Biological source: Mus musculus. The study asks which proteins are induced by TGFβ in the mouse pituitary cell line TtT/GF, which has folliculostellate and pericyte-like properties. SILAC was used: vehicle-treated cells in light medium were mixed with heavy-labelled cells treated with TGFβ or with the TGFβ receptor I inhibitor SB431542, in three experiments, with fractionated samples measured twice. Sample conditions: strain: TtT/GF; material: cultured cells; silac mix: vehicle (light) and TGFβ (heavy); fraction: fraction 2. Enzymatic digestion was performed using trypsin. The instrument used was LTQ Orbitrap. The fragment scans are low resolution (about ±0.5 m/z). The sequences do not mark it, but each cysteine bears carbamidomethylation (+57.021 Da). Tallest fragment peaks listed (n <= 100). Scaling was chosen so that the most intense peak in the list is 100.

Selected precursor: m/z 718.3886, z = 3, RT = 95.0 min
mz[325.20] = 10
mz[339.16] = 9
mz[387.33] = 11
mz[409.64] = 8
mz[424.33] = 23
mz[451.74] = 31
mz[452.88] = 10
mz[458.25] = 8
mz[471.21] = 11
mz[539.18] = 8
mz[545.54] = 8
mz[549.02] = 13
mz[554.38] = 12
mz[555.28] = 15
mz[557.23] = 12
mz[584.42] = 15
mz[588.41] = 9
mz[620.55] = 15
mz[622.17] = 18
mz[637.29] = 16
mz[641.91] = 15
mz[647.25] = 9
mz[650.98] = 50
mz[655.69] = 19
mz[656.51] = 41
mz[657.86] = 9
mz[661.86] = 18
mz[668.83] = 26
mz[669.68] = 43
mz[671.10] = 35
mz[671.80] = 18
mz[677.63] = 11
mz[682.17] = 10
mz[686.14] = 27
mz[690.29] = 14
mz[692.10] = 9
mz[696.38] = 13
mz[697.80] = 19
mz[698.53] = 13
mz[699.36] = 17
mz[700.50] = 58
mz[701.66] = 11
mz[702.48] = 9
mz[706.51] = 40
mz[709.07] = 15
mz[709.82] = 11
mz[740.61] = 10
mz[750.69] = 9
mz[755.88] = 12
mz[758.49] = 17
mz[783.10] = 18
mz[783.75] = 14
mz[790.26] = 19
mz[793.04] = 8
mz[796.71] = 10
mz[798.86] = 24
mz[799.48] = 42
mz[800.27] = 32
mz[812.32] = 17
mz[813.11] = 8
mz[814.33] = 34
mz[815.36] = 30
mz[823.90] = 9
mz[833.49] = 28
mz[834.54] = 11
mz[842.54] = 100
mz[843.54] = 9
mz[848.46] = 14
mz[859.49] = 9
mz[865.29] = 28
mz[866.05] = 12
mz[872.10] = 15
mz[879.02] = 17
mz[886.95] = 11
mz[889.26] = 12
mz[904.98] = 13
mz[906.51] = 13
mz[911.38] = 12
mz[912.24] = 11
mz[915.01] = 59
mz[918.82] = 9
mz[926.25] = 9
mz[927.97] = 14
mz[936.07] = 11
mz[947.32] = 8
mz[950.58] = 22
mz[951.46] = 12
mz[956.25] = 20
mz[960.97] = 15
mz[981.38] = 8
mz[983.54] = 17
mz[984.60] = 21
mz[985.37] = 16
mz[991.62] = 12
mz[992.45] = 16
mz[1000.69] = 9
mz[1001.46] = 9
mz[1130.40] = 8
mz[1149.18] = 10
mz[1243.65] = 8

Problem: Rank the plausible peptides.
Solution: EINLSPDSSSVIVSGLMVATK[Label:13C(6)] (very strong)

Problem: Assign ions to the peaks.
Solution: 325.20 is y3, 339.16 is b3-H2O, 424.33 is y4, 555.28 is y5, 557.23 is b5, 671.10 is b13(2+), 750.69 is y15(2+), 798.86 is y16(2+), 812.32 is y8, 842.54 is y17(2+), 911.38 is y9, 915.01 is b18(2+), 950.58 is b19(2+), 956.25 is y19(2+)

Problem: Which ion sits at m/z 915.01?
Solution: That's b18(2+) at m/z 915.01, in other words the first 18 residues (EINLSPDSSSVIVSGLMV), charge 2+.